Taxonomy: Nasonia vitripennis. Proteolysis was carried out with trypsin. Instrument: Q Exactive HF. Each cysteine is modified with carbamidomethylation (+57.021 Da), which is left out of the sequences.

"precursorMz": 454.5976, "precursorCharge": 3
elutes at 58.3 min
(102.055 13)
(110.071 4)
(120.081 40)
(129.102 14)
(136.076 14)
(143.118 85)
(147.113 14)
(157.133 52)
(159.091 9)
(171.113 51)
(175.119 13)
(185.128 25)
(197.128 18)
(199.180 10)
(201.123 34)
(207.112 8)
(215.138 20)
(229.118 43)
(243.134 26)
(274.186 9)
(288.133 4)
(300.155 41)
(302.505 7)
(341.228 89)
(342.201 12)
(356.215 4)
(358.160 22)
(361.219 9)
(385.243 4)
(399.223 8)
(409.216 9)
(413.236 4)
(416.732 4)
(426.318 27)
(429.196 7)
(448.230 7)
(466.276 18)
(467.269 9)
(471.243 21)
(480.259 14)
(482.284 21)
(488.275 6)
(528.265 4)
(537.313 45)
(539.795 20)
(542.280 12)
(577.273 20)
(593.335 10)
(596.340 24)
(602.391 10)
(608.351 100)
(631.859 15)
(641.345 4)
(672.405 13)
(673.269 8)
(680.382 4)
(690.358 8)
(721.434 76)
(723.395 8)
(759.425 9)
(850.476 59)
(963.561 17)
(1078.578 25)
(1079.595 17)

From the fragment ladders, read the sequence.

The precursor at m/z 454.5976 with charge 3+ has a neutral mass of 1360.771 Da.

The y ions, taken from the C-terminus, build up from water plus a proton (19.018):
y1 147.113: +128.095 = K
y3 466.276: +319.163 = a gap consistent with R + Y
y4 537.313: +71.037 = A
y5 608.351: +71.038 = A
y6 721.434: +113.083 = L/I
y7 850.476: +129.042 = E
y8 963.561: +113.085 = L/I
y9 1078.578: +115.017 = D
Subtracting the last y ion from MH+: 283.20 = unidentified residues

Series: b; read from: N-terminus; start: a proton (1.007):
b2 171.113: +170.106 = a gap consistent with A + V, or G + L/I
b4 399.223: +228.110 = a gap consistent with D + L/I, or E + V, or M + P
b6 641.345: +242.122 = a gap consistent with E + L/I, or K + N

Given the precursor mass, the b ion at 171.113 and the y ion at 1078.578 break bonds that are 113.09 apart: L/I

Putting the steps together: (170.106 Da)LDLELAA(319.163 Da)K. This is not a full sequence. Each L may be isoleucine.

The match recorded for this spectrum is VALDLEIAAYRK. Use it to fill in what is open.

170.106 Da is VA, whose residues add up to 170.106.
319.163 Da is YR, whose residues add up to 319.164.
Total: 1360.771 Da calculated, 1360.771 Da from the precursor.

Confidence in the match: confident, 99%
Annotation:
ion	m/z
y1 +K	147.113
y3 +YR	466.276
y4 +A	537.313
y5 +A	608.351
y6 +I	721.434
y6^2	361.219
y7 +E	850.476
y8 +L	963.561
y8^2	482.284
y9 +D	1078.578
y9^2	539.795
y10^2 +L	596.340
y11^2 +A	631.859
b2 +VA	171.113
b4 +LD	399.223
b6 +LE	641.345
y1-H2O	129.102
y7-H2O^2	416.732
a2	143.118
internal AL-CO	157.133
internal AL	185.128
internal LD-CO	201.123
internal LE-CO	215.138
internal LD	229.118
internal LE	243.134
internal ALD	300.155
internal LDL	342.201
internal LEI	356.215
internal DLE	358.160
internal ALDL	413.236
internal LDLE	471.243
imm(E)	102.055
imm(Y)	136.076